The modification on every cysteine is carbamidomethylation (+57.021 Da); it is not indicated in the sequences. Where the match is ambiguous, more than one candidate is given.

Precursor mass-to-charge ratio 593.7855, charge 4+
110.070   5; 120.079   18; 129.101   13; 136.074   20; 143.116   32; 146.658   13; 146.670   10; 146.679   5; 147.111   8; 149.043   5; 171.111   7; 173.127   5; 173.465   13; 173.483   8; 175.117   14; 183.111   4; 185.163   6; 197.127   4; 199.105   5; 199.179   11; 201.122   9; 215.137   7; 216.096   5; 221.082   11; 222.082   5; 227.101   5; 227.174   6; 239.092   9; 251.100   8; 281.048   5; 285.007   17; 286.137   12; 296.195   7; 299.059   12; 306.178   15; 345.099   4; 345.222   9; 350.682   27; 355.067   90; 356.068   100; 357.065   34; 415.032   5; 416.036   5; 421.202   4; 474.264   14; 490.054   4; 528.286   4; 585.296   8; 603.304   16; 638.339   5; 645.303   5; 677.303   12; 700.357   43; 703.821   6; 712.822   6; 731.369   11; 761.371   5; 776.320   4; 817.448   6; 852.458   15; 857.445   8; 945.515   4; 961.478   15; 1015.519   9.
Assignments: 175.12 y1 +R | 345.22 y3 +GI | 474.26 y4 +E | 603.30 y5 +E | 700.36 y6 +P | 350.68 y6(2+) | 171.11 b2 +VA | 286.14 b3 +D | 712.82 b13(2+) | 585.30 y5-18 | 703.82 b13-18(2+) | 143.12 a2 | 421.20 int YIGS | 110.07 H immonium | 120.08 F immonium | 136.07 Y immonium
ID: VADYIGSEHHEVSFTPEEGIR
Confidence: fairly high, 90%
Lower-ranked matches: n/a
PTMs: none | Chemical formula: C104H154N28O36 | Calculated mass: 2371.1081 Da | Mass error: +2.0 ppm | Share of listed intensity explained: 29%

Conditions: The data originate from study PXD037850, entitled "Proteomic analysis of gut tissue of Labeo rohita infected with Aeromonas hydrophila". The sample was sourced from Labeo rohita. The sample: material: intestine tissue; treatment: vehicle (PBS injection); time: 48 hours post infection. Digestion was done with trypsin. Instrument: Orbitrap Fusion (fragmentation by HCD).